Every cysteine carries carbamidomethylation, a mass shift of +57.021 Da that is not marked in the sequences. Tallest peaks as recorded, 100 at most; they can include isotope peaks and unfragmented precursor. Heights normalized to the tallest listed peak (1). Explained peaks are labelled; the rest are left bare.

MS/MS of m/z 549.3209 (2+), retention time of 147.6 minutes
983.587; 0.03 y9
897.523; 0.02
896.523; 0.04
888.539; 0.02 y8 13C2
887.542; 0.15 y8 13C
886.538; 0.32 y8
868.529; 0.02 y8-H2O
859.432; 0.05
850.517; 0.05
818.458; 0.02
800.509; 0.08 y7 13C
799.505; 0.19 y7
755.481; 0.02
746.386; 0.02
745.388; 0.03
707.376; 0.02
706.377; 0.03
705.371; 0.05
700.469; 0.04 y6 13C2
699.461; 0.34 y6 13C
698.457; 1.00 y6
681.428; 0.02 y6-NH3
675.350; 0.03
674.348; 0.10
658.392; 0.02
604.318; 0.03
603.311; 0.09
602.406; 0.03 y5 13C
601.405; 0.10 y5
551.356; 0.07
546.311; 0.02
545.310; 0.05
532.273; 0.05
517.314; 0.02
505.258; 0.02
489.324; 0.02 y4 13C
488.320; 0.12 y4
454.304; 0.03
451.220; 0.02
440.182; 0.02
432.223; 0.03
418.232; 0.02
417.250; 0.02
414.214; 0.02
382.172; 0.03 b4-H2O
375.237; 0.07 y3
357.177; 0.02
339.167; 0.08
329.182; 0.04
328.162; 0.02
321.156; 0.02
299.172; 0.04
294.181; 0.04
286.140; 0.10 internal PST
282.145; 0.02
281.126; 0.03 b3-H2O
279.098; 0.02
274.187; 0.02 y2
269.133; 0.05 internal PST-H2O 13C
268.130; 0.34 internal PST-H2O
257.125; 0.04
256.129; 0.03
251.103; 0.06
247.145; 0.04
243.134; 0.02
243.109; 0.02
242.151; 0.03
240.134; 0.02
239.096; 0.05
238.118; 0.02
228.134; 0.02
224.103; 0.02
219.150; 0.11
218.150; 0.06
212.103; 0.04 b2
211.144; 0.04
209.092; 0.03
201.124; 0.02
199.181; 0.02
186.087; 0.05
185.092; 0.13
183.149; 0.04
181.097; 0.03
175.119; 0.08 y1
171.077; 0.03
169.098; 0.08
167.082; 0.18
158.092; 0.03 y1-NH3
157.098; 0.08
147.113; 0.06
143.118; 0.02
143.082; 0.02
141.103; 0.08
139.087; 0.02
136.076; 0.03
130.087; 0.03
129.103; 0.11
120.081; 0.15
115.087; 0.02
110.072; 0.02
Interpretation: (+43.01)-APSTPLLTVR
Est. probability: 99%
Chemical formula: C48H84N14O15; Theoretical neutral mass: 1096.6241 Da; Intensity explained: 51%; Bonds covered: 9 of 9; From protein: Eukaryotic translation initiation factor 2A (EIF2A, Q9BY44); Position in protein: 2-11; Organism: Homo sapiens; Neutral mass: 1096.627 Da; Order taken from the database: none

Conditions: Derived from Homo sapiens. Conditions of this sample: strain: HEK293T; material: cells; method: Q Exactive, data-dependent MS/MS. Enzymatic digestion was performed using trypsin. Ion dissociation was performed by HCD.